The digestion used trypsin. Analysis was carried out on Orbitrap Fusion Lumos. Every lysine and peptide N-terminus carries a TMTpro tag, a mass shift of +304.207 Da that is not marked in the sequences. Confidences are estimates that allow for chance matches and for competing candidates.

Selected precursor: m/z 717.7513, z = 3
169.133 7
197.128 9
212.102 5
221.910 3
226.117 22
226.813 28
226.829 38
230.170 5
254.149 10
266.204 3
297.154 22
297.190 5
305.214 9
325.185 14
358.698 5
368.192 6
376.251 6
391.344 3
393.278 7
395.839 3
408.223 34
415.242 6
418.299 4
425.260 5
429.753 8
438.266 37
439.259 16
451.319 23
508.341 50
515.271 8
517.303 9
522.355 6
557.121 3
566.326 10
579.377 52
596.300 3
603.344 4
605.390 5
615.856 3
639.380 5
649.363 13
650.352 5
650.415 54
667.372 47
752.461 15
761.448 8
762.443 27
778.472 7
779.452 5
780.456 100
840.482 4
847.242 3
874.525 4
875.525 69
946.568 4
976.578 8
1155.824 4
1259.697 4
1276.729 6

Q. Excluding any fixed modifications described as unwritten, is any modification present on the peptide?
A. Yes. Reportable: oxidation to kynurenine on W2.

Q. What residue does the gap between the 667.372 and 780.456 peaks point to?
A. The residue mass of leucine or isoleucine (L/I) is 113.084, which matches the gap of 113.084.

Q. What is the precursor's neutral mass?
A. 2150.232 Da, obtained as 3 × (m/z − 1.00728).

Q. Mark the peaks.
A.
y1 +K 451.319
y2 +G 508.341
y3 +A 579.377
y4 +A 650.415
y5 +Q 778.472
y6 +P 875.525
y6++ 438.266
y7 +A 946.568
b1 +A 376.251
b2 +W(kyn) 566.326
b3 +T 667.372
b4 +I 780.456
b6 +PV 976.578
b10 1276.729
y5-NH3 761.448
y6-NH3++ 429.753
b3-H2O 649.363
b4-H2O 762.443
a3 639.380
a4 752.461
int PV-CO 169.133
int PV 197.128
int PQ 226.117
int PVG 254.149
int APQ 297.154
int PVGA 325.185
int APQA 368.192
tag ion 305.214

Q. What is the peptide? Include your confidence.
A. AW(kyn)TIPVGATAPQAAGK 90%

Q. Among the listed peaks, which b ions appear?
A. b1, b2, b3, b4, b6 and b10.

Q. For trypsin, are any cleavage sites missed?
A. No.